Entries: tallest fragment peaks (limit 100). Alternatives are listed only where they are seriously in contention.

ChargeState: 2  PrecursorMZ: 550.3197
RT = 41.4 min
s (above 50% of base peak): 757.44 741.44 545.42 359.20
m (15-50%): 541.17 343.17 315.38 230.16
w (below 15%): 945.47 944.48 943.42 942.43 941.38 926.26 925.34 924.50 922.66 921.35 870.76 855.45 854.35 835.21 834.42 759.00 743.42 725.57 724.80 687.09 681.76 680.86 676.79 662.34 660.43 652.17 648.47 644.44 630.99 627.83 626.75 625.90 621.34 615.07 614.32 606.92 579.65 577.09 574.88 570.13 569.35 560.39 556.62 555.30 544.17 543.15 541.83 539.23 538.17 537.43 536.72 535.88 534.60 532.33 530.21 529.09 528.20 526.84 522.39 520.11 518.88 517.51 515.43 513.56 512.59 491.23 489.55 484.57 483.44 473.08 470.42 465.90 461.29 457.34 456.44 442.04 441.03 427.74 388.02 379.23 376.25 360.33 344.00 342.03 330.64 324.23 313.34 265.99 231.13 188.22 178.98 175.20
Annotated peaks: [(175.20, "y1"), (315.38, "a1"), (343.17, "b1"), (359.20, "y3"), (360.33, "y3 isotope"), (541.17, "parent-H2O++"), (545.42, "y5"), (555.30, "b3"), (660.43, "y6"), (741.44, "b5"), (757.44, "y7"), (925.34, "b7"), (926.26, "b7 isotope")]
Match: [TMT6plex]-LPDADLAR (confidence 99%)
Mods: a TMT 6/10/11-plex tag on the N-terminus
Molecular formula: C45[13C]4H83N12[15N]O15
Error: +1.1 ppm
Explained intensity: 52%

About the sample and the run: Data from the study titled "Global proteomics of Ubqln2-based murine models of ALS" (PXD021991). Species in the dataset: Homo sapiens and Mus musculus. Sample details: material: hippocampus; tmt channels: Ubqln2 knockout and wild type littermates mixed; method: TMT10-plex SPS-MS3, Orbitrap Fusion; fraction: 1. Protease used: trypsin. Fragmentation used: CID. MS2 resolution: low (0.5 m/z tolerance).